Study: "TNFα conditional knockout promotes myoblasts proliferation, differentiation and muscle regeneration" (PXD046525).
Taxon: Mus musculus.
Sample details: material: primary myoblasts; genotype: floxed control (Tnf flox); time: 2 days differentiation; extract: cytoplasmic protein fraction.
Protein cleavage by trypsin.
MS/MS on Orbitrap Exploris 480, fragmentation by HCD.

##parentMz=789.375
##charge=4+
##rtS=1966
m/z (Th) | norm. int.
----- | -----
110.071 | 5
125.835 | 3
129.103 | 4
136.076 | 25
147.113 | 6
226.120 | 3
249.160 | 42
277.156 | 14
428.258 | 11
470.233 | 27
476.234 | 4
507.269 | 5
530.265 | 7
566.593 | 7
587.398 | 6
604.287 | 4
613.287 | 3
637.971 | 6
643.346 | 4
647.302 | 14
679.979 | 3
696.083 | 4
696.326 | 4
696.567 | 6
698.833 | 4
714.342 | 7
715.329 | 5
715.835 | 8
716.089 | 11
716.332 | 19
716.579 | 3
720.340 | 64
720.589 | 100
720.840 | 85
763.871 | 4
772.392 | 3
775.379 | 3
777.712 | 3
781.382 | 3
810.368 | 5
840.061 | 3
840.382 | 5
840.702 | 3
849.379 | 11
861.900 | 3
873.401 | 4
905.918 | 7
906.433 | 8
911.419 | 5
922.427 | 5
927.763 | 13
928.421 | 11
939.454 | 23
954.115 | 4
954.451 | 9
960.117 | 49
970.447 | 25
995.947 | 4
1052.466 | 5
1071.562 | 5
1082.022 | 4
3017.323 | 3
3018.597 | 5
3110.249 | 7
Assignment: YLPPQTVDHINQEHEGDLEPQTHDVDK (prob. 90%)
Mods: none; Molecular formula: C136H204N38O49; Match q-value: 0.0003; From protein: Brefeldin A-inhibited guanine nucleotide-exchange protein 1 (Arfgef1, G3X9K3); Position in protein: 248-274; Measured neutral mass: 3153.471 Da; Residues whose order the peaks leave open: Y1-L2, P4-H9, N11-E13, H14-L18, P20-Q21, D24-D26
What each peak is: 147.113 (y1) | 476.234 (y4) | 613.287 (y5) | 714.342 (y6) | 939.454 (y8) | 470.233 (y8 2+) | 810.368 (y14 2+) | 995.947 (y17 2+) | 1052.466 (y18 2+) | 927.763 (y24 3+) | 960.117 (y25 3+) | 720.340 (y25 4+) | 277.156 (b2) | 696.326 (b18 3+) | 129.103 (y1-H2O) | 922.427 (y8-NH3) | 249.160 (a2) | 110.071 (imm. H) | 136.076 (imm. Y) | 720.589 (y25 4+ 13C) | 720.840 (y25 4+ 13C2)